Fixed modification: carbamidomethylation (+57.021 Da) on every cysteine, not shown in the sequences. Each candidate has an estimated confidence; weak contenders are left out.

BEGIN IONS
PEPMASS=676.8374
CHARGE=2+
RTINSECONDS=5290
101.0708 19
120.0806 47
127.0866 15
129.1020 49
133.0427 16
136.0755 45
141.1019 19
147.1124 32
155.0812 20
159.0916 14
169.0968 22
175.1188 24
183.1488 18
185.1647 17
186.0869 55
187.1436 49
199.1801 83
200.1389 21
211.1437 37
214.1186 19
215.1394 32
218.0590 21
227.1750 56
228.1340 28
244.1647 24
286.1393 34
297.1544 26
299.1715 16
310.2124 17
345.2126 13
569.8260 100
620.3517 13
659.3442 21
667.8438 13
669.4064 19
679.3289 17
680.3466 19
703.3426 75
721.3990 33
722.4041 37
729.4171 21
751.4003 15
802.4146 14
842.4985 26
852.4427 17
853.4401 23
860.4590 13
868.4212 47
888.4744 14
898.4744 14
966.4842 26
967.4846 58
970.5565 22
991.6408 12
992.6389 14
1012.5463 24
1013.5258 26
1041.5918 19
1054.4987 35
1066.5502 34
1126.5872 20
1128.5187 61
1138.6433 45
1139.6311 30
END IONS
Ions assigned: 147.1124 y1 +K | 868.4212 y8 | 1054.4987 y9 +W | 186.0869 b2 +AN | 299.1715 b3 +L | 129.1020 y1-H2O | 200.1389 y2-H2O | 136.0755 imm. Y | 159.0916 imm. W
Call: ANLWGYAEMVAK 0.90
Elemental formula: C62H93N15O17S | Calculated monoisotopic mass: 1351.6595 Da | Precursor error: +0.6 ppm | Share of listed intensity explained: 17% | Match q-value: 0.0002
Probably mixed in: DGIVNMGGFIATR, charge 2, m/z 675.85; its peaks: 175.1188 y1 | 286.1393 b3 | 721.3990 y7 | 852.4427 y8 | 966.4842 y9

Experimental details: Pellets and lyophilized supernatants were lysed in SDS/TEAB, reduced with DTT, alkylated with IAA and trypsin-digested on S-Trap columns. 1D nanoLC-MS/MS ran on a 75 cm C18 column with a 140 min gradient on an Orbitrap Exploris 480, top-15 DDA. Digestion of the proteins employed trypsin. Instrument: Orbitrap Exploris 480; fragmentation: HCD.